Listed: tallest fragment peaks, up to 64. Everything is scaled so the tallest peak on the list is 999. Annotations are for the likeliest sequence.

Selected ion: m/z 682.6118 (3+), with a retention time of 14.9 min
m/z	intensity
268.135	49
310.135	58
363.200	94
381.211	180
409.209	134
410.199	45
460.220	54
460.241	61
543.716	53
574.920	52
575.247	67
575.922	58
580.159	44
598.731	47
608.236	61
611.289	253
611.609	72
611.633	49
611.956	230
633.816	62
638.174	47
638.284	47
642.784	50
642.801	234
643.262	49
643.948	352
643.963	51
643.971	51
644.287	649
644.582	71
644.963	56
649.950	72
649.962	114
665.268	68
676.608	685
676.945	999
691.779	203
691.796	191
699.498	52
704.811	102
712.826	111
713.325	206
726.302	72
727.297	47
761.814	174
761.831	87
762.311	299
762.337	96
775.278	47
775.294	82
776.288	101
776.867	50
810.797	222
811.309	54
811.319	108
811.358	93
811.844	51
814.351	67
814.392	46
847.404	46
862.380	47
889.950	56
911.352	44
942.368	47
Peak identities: 643.262 is y10++ | 691.779 is y11++ +P | 775.278 is y12++ +S[Phospho] | 810.797 is y13++ +A | 598.731 is y9-H2O++ | 642.801 is y11-H3PO4++ | 726.302 is y12-H3PO4++ | 761.814 is y13-H3PO4++ | 811.358 is y14-H3PO4++ | 310.135 is b3-NH3+ | 409.209 is b4-NH3+ | 814.351 is b8-H2O+ | 649.950 is precursor-H3PO4+++ | 676.608 is precursor-H2O+++ | 676.945 is precursor-NH3+++ | 762.311 is y13-H3PO4++ M+1
Putative IDs:
  QPTVAS[Phospho]PAES[Phospho]DEENRQK (high, 90%)
Mods: phosphorylation on S6 and phosphorylation on S10
Formula: C76H126N24O38P2
Theoretical neutral mass: 2044.8140 Da
Precursor mass error: -0.2 ppm
Cleavages seen: 4 of 16
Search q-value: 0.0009
Protein's organism: Homo sapiens
Observed mass: 2044.814 Da

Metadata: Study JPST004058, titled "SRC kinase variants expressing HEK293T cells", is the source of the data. The sample was sourced from Homo sapiens. Sample details: strain: HEK293T; material: cell lysate; extract: TiO2 phosphopeptide enrichment. Cleavage enzyme: trypsin.